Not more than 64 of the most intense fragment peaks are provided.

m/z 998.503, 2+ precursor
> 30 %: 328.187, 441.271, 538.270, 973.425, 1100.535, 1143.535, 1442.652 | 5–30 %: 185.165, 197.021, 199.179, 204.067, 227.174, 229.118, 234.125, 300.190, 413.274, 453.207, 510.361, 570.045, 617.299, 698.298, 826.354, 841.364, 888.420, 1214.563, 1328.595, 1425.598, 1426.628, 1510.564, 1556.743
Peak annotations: 538.270 -> y4+, 698.298 -> y5+, 826.354 -> y6+, 973.425 -> y7+, 1143.535 -> y9+, 1214.563 -> y10+, 1328.595 -> y11+, 1442.652 -> y12+, 229.118 -> b2+, 328.187 -> b3+, 441.271 -> b4+, 300.190 -> a3+, 413.274 -> a4+, 199.179 -> int. LI-CO, 227.174 -> int. LI
Candidates:
  LDVLINNAGIFQC(cam)PYMK [firm]
Backbone bonds with an ion: 11 of 16 | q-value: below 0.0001 | Protein match: Retinol dehydrogenase 14 (RDH14, Q9HBH5) | Location: 136-152 | Order not fixed by the main ion series: L1-D2, G9-I10, P14-K17

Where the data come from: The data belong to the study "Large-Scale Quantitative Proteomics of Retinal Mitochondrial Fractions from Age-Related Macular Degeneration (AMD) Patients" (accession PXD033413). Organism(s): Homo sapiens. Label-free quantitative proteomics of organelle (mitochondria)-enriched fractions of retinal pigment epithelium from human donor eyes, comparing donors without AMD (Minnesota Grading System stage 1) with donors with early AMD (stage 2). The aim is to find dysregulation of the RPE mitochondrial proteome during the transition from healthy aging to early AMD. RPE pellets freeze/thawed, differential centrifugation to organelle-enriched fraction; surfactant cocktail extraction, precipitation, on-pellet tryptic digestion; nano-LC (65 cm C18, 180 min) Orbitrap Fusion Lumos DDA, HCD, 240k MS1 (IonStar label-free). Experimental condition: material: retinal pigment epithelium, organelle-enriched fraction; clinical group: no AMD (Minnesota Grading System stage 1). Digestion enzyme: trypsin. Spectra were acquired on Orbitrap Fusion Lumos.